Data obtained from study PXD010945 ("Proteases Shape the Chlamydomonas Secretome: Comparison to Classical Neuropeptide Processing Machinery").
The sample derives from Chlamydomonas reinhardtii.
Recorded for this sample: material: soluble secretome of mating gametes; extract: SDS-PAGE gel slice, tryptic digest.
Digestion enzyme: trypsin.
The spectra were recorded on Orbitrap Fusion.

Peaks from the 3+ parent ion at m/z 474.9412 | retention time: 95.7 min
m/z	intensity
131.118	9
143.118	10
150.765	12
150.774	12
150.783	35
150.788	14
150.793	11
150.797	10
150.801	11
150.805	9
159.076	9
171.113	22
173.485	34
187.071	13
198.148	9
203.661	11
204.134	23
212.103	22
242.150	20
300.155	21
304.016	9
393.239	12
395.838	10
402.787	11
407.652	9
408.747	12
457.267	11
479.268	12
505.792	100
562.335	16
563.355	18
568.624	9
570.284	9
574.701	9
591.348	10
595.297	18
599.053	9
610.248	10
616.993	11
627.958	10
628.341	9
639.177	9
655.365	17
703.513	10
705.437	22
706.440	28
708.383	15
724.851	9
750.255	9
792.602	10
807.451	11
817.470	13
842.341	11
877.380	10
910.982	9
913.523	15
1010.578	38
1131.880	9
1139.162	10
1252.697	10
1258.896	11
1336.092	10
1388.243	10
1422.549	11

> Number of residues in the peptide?
Peptide length = 13 residues.

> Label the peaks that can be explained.
204.134 y(2)
563.355 y(5)
913.523 y(8)
457.267 y(8) 2+
1010.578 y(9)
505.792 y(9) 2+
562.335 y(10) 2+
1252.697 y(11)
655.365 y(12) 2+
171.113 b(2)
300.155 b(3)
143.118 a(2)
595.297 internal PNVHF
708.383 internal PNVHFL

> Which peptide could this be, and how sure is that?
LGEIPNVHFLVGK (confident)

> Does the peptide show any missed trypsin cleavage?
No missed cleavages.

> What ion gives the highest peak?
The ion y(9) 2+ gives the peak at m/z 505.792; it corresponds to the last 9 residues (PNVHFLVGK), charge 2+.

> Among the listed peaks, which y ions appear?
y2, y5, y8, y9, y10, y11 and y12.

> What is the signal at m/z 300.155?
m/z 300.155 corresponds to b(3), i.e. the first 3 residues (LGE), charge 1+.